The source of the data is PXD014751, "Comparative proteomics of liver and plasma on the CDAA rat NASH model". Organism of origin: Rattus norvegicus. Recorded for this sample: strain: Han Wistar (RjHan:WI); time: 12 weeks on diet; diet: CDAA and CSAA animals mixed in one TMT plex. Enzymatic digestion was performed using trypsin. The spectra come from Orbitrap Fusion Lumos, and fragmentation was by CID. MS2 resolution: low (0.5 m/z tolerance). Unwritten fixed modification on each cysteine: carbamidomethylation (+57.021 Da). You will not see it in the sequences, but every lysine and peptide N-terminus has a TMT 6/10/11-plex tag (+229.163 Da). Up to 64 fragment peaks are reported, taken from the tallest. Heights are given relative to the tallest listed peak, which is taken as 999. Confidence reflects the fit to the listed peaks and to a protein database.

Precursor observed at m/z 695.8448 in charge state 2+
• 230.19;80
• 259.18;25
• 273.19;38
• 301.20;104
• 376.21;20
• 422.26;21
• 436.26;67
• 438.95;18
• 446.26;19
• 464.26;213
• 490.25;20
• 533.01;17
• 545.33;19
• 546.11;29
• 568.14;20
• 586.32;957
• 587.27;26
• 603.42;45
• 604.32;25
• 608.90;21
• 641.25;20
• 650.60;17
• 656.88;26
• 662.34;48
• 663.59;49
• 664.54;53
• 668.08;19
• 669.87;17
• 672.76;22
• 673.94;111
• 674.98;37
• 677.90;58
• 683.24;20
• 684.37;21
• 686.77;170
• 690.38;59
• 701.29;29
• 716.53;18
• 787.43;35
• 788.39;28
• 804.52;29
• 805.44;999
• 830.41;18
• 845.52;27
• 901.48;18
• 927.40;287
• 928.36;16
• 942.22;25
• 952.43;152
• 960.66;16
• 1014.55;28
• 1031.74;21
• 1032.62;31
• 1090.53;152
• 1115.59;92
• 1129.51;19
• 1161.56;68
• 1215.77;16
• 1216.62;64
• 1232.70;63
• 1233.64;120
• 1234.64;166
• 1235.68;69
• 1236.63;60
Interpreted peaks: y4 = 586.32, y5 +D = 701.29, y7 +PE = 927.40, y8 +Y = 1090.53, b1 +A = 301.20, b2 +Y = 464.26, b4 +PE = 690.38, b5 +D = 805.44, b6 +F = 952.43, b7 +Y = 1115.59, b8 +T = 1216.62, y2-NH3 = 259.18, y3-NH3 = 422.26, y5-H2O = 683.24, y5-NH3 = 684.37, b2-H2O = 446.26, b5-H2O = 787.43, a1 = 273.19, a2 = 436.26, precursor-H2O++ = 686.77, y4 13C = 587.27, y7 13C = 928.36
Top hit: AYPEDFYTR - 99%
Modified residues: only the fixed ones | Molecular formula: C62[13C]4H92N13[15N]O19 | Calculated mass: 1389.6768 Da | Mass error: -1.2 ppm | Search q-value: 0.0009 | Source protein: Pipecolic acid and sarcosine oxidase (Pipox, F7EUG0) | Location: 88-96 | Neutral mass: 1389.675 Da | Stretches of unproven order: P3-E4